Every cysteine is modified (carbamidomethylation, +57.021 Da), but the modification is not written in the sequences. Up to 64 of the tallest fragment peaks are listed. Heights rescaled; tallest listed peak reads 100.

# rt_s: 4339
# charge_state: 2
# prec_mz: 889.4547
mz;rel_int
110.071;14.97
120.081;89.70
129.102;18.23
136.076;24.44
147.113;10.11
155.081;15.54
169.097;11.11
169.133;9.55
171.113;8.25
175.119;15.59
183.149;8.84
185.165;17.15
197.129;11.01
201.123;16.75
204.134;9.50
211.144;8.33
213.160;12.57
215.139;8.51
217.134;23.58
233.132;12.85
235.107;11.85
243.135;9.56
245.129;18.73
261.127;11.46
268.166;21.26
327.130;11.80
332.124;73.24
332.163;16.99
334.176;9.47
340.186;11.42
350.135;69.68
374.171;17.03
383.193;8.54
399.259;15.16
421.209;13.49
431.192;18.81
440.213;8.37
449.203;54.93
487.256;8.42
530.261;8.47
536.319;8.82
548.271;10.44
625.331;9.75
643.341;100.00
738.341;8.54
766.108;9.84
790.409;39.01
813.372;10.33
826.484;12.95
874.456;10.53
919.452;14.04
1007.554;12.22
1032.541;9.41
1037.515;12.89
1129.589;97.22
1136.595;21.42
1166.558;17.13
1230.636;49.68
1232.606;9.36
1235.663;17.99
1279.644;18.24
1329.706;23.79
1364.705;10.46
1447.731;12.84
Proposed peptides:
- DSFVVTPLEFPGGDIGK	99%
Mods: none
Chemical formula: C82H124N18O26
Calculated monoisotopic mass: 1776.8934 Da
Precursor error: +0.8 ppm
Explained intensity: 70%
Source protein: Hydrogenase expression/formation protein HypE (hypE, A0A857DH70)
Residues: 52-68
Neutral mass: 1776.895 Da
Termini: one end was not made by the enzyme
Residues whose order the peaks leave open: D1-F3, P11-I15
Assigned peaks: 120.08 is Imm-F | 129.10 is y1-H2O | 147.11 is y1 | 155.08 is int(PG) | 171.11 is int(IG) | 183.15 is int(PL-CO) | 201.12 is int(VT) | 204.13 is y2 | 211.14 is int(PL) | 215.14 is int(LE-CO) | 217.13 is int(FP-CO) | 235.11 is int(SF) | 243.14 is int(LE) | 245.13 is int(FP) | 327.13 is int(PGGD) | 332.12 is b3-H2O | 334.18 is int(SFV) | 340.19 is int(PLE) | 350.14 is b3 | 374.17 is int(EFP) | 421.21 is a4 | 431.19 is b4-H2O | 440.21 is int(PGGDI) | 449.20 is b4 | 487.26 is int(PLEF) | 530.26 is b5-H2O | 548.27 is b5 | 625.33 is y7-H2O | 643.34 is y7 | 790.41 is y8 | 919.45 is y9 | 1032.54 is y10 | 1129.59 is y11 | 1230.64 is y12 | 1329.71 is y13

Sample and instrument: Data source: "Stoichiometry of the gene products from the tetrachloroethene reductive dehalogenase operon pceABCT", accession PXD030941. The sample was sourced from Dehalobacter restrictus. enzyme=trypsin. Peptides were fragmented with HCD and the spectra were recorded on Orbitrap Exploris 480.